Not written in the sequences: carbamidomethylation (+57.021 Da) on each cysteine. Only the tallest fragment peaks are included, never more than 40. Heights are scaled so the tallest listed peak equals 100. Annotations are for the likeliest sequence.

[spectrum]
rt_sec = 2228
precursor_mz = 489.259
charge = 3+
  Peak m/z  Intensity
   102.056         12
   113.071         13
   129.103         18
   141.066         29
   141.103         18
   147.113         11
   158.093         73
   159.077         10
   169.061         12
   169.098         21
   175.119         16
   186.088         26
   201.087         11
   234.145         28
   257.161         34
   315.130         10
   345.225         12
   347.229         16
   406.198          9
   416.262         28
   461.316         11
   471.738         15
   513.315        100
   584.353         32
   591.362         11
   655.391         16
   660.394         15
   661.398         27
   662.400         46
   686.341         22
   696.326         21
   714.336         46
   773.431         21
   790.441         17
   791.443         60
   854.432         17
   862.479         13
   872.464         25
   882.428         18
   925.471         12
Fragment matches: y1+ (175.119), y3+ (345.225), y4+ (416.262), y5+ (513.315), y5++ (257.161), y6+ (584.353), y7+ (655.391), b8+ (714.336), b9++ (406.198), b10+ (882.428), y1-NH3+ (158.093), b8-H2O+ (696.326), a8+ (686.341), a10+ (854.432), internal PA-CO (141.103), internal PA (169.098)
Best match: AMRPGGGSPAAPAGLR
Probability correct: 0.90
PTMs: none
Formula: C61H104N22O18S
Bond coverage: 7 of 15
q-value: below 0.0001
Observed mass: 1464.755 Da

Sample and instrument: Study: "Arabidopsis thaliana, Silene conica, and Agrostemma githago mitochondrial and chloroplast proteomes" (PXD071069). Experimental condition: organism: Arabidopsis thaliana; strain: Col-0; material: purified chloroplasts from rosette leaves; time: about 9 weeks after sowing; medium: potting mix, short day (10 h light); extract: PreOmics iST lysis, S-trap tryptic digest. The digesting enzyme was trypsin. The peptide ions were fragmented by HCD; the mass spectrometer was Q Exactive HF.